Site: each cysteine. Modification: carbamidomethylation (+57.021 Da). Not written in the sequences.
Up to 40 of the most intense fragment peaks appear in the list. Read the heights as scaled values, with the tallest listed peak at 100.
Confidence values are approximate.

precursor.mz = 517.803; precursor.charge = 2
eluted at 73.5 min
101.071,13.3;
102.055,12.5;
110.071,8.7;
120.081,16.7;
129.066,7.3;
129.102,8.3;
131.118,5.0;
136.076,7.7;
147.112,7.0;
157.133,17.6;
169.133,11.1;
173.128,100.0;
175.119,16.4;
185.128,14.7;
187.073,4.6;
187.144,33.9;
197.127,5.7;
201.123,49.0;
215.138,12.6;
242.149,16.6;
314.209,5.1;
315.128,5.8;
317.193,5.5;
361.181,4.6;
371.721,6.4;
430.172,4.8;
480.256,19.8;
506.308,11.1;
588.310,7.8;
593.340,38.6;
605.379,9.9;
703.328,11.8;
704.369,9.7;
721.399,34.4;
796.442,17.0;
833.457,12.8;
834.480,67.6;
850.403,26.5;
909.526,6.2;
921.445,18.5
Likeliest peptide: TVLQLYAAR [0.50]; else TVLQIYAAR [0.50]
Observed mass: 1033.591 Da
Peak identities (top candidate): y1 = 175.12, y3 = 317.19, y4 = 480.26, y5 = 593.34, y6 = 721.40, y7 = 834.48, b2 = 201.12, b3 = 314.21, y6-NH3 = 704.37, a2 = 173.13, internal LQ = 242.15, imm(Q) = 101.07, imm(Y) = 136.08
Another precursor seems to contribute: IAFDNLADR [z=2] - b2 = 185.13, y3 = 361.18, y5 = 588.31, y7 = 850.40, y8 = 921.45

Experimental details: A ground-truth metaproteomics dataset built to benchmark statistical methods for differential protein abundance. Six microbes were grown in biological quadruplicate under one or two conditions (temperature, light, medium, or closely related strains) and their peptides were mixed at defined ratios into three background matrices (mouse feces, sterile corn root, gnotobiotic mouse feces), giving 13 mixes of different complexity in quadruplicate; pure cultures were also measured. enzyme=trypsin. The mass spectrometer used was Orbitrap Exploris 480, with HCD as the fragmentation method.